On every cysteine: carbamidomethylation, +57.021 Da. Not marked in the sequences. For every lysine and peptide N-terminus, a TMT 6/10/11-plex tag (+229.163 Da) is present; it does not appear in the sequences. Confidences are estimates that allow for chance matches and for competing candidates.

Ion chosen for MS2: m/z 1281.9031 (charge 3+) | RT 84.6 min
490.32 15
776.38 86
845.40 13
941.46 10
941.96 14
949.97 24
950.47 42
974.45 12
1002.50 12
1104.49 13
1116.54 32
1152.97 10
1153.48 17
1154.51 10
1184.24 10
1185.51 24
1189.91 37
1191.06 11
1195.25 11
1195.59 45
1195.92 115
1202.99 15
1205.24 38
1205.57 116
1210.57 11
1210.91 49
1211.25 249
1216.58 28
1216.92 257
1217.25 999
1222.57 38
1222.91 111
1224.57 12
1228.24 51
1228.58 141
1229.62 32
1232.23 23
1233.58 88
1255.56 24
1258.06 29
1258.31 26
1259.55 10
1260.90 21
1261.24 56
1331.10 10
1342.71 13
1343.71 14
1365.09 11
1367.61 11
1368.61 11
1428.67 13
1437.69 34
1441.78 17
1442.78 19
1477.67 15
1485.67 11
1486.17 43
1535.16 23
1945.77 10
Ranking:
1. VSMNDS[Phospho]ELS[Phospho]LNNHDNNNDVIINNNM[Oxidation]HGGK [90%]
Mods: phosphorylation on S6, phosphorylation on S9 and oxidation on M25
Molecular formula: C144[13C]8H247N45[15N]2O61P2S2
Monoisotopic mass: 3842.6796 Da
Matched intensity: 14%
Cleavages seen: 9 of 28
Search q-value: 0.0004
From protein: AP2 domain transcription factor, putative (PF3D7_1107800, Q8IIS4)
Residues: 1358-1386
Measured neutral mass: 3842.687 Da
Residues the ladder does not order: V1-D5, S6-L8, S9-D14, N15-D18, N23-H26, G27-K29
Peak annotations: {"490.32": "y3", "1002.50": "y7", "1116.54": "y8", "1229.62": "y9", "1342.71": "y10", "1441.78": "y11", "949.97": "y15^2+", "776.38": "b5", "1185.51": "b8", "1945.77": "b14", "941.46": "y15-17^2+", "1485.67": "y24-98^2+", "845.40": "b6-98", "974.45": "b7-98", "1367.61": "b10-98", "1152.97": "b18-98^2+", "941.96": "y15-17^2+ isotope", "950.47": "y15^2+ isotope", "1153.48": "b18-98^2+ isotope", "1343.71": "y10 isotope", "1368.61": "b10-98 isotope", "1442.78": "y11 isotope"}

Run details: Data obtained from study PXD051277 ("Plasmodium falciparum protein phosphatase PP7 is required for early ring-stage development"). Organism of origin: Plasmodium falciparum 3D7. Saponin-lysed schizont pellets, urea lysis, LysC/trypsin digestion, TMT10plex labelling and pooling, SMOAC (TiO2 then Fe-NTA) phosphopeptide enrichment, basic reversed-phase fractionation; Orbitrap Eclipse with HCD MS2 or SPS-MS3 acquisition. Conditions of this sample: strain: 3D7 DiCre PP7-HA:loxP; material: schizonts (saponin-lysed parasite pellet); medium: RPMI 1640 with Albumax II in human erythrocytes; extract: SMOAC phosphopeptide enrichment, basic reversed-phase fractionation; tmt channels: vehicle (DMSO) vs rapamycin-induced PP7 disruption, 5 each; fraction: fraction 4. For digestion, trypsin was used. The peptide ions were fragmented by CID; the mass spectrometer was Orbitrap Eclipse.